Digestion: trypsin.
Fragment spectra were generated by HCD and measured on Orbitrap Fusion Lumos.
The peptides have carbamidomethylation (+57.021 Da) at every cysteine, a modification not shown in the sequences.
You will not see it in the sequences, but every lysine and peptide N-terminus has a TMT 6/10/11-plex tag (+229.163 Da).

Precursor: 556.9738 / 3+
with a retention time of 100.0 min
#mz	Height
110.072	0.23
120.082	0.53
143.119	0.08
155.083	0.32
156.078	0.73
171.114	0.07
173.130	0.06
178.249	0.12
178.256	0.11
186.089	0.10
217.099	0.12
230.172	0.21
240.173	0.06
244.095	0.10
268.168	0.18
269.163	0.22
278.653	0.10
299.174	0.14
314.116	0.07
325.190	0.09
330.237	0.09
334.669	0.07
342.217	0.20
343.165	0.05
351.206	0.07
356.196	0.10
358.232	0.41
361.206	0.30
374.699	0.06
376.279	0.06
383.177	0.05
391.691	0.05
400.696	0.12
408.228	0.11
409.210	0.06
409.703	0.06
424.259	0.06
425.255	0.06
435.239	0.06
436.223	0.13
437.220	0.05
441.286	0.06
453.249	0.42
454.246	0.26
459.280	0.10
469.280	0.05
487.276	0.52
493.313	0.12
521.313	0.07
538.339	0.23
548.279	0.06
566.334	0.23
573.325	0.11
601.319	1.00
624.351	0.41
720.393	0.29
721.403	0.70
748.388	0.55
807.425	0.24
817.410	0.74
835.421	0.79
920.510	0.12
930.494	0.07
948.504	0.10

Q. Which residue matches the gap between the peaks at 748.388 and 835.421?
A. The step is 87.033; serine (S) has residue mass 87.032 and matches it.

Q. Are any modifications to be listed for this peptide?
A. None to report.

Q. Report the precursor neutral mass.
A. The m/z less the proton mass (1.00728), all multiplied by 3, is 1667.900 Da.

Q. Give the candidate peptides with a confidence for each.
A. {"QENFSLPGLGQIH": "99%"}

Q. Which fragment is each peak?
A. 156.078 -> y1, 269.163 -> y2, 454.246 -> y4, 624.351 -> y6, 721.403 -> y7, 361.206 -> y7²⁺, 358.232 -> b1, 487.276 -> b2, 601.319 -> b3, 748.388 -> b4, 835.421 -> b5, 948.504 -> b6, 437.220 -> y4-NH3, 817.410 -> b5-H2O, 930.494 -> b6-H2O, 330.237 -> a1, 459.280 -> a2, 573.325 -> a3, 720.393 -> a4, 807.425 -> a5, 920.510 -> a6, 143.119 -> int GL-CO, 155.083 -> int PG, 171.114 -> int GL, 186.089 -> int GQ, 244.095 -> int EN, 268.168 -> int LPG, 299.174 -> int LGQ, 325.190 -> int PGLG, 356.196 -> int GLGQ, 453.249 -> int PGLGQ, 566.334 -> int PGLGQI, 110.072 -> immonium H, 120.082 -> immonium F, 230.172 -> tag ion